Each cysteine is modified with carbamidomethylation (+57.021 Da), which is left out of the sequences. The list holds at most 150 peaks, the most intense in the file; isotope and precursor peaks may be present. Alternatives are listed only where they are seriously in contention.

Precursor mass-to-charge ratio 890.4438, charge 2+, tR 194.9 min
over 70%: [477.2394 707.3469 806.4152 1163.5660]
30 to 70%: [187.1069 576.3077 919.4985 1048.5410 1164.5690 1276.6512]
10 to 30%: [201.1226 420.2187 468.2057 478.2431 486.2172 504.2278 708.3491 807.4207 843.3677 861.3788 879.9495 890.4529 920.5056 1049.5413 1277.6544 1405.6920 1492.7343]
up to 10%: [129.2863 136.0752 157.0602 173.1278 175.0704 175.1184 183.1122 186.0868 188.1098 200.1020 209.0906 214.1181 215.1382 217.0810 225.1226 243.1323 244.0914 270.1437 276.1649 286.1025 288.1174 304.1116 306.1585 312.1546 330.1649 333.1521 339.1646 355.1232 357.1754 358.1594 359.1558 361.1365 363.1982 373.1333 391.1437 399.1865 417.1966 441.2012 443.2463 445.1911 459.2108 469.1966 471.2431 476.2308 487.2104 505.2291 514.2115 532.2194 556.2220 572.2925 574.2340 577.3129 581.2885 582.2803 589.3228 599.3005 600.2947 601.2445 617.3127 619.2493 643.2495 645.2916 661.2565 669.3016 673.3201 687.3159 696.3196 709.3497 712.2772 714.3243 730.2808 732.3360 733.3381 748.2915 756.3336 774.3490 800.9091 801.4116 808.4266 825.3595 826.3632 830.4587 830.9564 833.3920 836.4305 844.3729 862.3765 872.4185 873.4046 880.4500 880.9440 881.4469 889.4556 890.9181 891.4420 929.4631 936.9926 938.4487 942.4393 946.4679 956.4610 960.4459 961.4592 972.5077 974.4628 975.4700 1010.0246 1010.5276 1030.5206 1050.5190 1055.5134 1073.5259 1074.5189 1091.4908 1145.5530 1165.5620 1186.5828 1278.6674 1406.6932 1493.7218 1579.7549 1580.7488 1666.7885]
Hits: {"LSSSELDEIVMVGGSTR": "99%"}
Modified residues: none
Theoretical neutral mass: 1778.8720 Da
Matched intensity: 74%
Cleavages seen: 16 of 16
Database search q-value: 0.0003
Order not fixed by the main ion series: none
Ion assignments: 806.42 (y8); 477.24 (y5); 707.35 (y7); 1163.57 (y11); 1276.65 (y12); 919.50 (y9); 576.31 (y6); 1048.54 (y10); 1164.57 (y11 13C); 807.42 (y8 13C); 1277.65 (y12 13C); 504.23 (b5); 708.35 (y7 13C); 486.22 (b5-H2O); 920.51 (y9 13C); 861.38 (b8); 1405.69 (y13); 1049.54 (y10 13C); 420.22 (y4); 478.24 (y5 13C); 843.37 (b8-H2O); 201.12 (b2); 1492.73 (y14); 732.34 (b7); 270.14 (b3-H2O); 1073.53 (b10); 974.46 (b9); 173.13 (a2); 330.16 (internal SEL); 175.12 (y1); 1579.75 (y15); 617.31 (b6); 577.31 (y6 13C); 1406.69 (y13 13C); 286.10 (internal SSE-H2O); 243.13 (internal EL); 599.30 (b6-H2O); 476.23 (a5); 956.46 (b9-H2O); 862.38 (b8 13C); 391.14 (internal SSSE); 1165.56 (y11 13C2); 312.15 (internal SEL-H2O); 363.20 (y3); 217.08 (internal SE); 358.16 (internal ELD); 304.11 (internal SSE); 357.18 (b4-H2O); 417.20 (internal SSEL); 1580.75 (y15 13C); 714.32 (b7-H2O); 183.11 (b2-H2O); 975.47 (b9 13C); 1055.51 (b10-H2O); 808.43 (y8 13C2); 276.16 (y2); 214.12 (internal VGG); 1278.67 (y12 13C2); 733.34 (b7 13C); 445.19 (internal SELD); 844.37 (b8-H2O 13C); 505.23 (b5 13C); 157.06 (internal SS-H2O); 946.47 (a9); 1145.55 (y11-H2O); 225.12 (internal EL-H2O); 471.24 (internal LDEI); 175.07 (internal SS); 1666.79 (y16); 215.14 (internal EL-CO); 709.35 (y7 13C2); 1030.52 (y10-H2O)

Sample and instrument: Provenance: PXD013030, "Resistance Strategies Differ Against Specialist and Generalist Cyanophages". Recorded for this sample: organism: Synechococcus; treatment: cyanophage infection. The proteins underwent trypsin digestion. For these measurements the instrument was Q Exactive and fragmentation was done by HCD.